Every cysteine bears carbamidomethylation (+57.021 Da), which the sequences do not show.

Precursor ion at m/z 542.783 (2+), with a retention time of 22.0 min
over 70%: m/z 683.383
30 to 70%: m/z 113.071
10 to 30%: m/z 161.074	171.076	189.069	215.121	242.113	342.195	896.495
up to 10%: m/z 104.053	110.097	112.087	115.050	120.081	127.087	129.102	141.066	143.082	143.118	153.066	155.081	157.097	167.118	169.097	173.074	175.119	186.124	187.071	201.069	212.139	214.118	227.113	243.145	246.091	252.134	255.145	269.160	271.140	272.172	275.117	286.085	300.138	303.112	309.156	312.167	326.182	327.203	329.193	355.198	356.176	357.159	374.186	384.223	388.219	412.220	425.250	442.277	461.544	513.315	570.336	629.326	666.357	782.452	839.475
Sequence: GMGGVP(ox)GALGPR
Estimated confidence: probable, 90%
Modified residues: oxidation on P6 | Chemical formula: C45H77N15O14S | Monoisotopic mass: 1083.5495 Da | Intensity explained: 63% | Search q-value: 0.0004 | Protein: Collagen alpha-1(VIII) chain (COL8A1, P27658) | Species: Homo sapiens | Observed mass: 1083.551 Da
Labelled peaks:
104.053  imm(M)
112.087  imm(R-NH3)
115.050  internal GG
127.087  internal GP-CO
129.102  internal GV-CO
143.082  internal P(ox)G-CO
155.081  internal GP
157.097  internal GV
161.074  a2
171.076  internal P(ox)G
175.119  y1
189.069  b2
214.118  internal GGV
242.113  internal P(ox)GA
246.091  b3
255.145  y2-NH3
272.172  y2
275.117  a4
303.112  b4
312.167  y3-NH3
329.193  y3
342.195  y7++
355.198  internal P(ox)GAL
412.220  internal P(ox)GALG
425.250  y4-NH3
442.277  y4
513.315  y5
570.336  y6
666.357  y7-NH3
683.383  y7
782.452  y8
839.475  y9
896.495  y10

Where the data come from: This sample is of Homo sapiens origin. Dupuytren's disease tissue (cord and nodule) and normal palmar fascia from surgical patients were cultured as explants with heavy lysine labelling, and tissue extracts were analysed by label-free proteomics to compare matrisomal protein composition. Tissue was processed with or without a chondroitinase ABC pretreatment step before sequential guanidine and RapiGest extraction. Experimental condition: material: normal palmar fascia explant tissue; clinical group: normal (carpal tunnel surgery control). enzyme=trypsin. These spectra were measured on Q Exactive.